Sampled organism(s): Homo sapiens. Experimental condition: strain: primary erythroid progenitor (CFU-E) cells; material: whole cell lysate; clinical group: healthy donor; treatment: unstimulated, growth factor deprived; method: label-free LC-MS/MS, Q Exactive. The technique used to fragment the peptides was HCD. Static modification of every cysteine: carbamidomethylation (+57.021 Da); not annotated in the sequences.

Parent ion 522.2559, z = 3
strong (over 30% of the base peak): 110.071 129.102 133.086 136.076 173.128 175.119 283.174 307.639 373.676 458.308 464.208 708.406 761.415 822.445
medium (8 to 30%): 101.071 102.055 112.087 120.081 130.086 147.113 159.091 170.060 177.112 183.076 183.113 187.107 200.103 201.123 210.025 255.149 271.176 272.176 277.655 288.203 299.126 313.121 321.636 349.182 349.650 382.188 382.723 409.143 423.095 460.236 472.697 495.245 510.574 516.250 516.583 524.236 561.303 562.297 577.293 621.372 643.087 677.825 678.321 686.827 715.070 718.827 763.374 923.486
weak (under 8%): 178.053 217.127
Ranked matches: {"KDM(ox)NHTNSYGIIR": 0.99}
Modifications: oxidation on M3
Chemical formula: C65H105N21O22S
Monoisotopic mass: 1563.7464 Da
Error: -0.3 ppm
Share of listed intensity explained: 30%
Bonds covered: 8 of 12
From protein: Pre-mRNA-processing-splicing factor 8 (PRPF8, Q6P2Q9)
Organism: Homo sapiens
Fragment ions: [(110.071, "immonium H"), (112.087, "immonium R-NH3"), (136.076, "immonium Y"), (175.119, "y1"), (271.176, "y2-NH3"), (288.203, "y2"), (313.121, "b5-NH3++"), (321.636, "b5++"), (458.308, "y4"), (472.697, "b8++"), (516.250, "parent-H2O+++"), (516.583, "parent-NH3+++"), (621.372, "y5"), (708.406, "y6"), (718.827, "y12++"), (822.445, "y7"), (923.486, "y8")]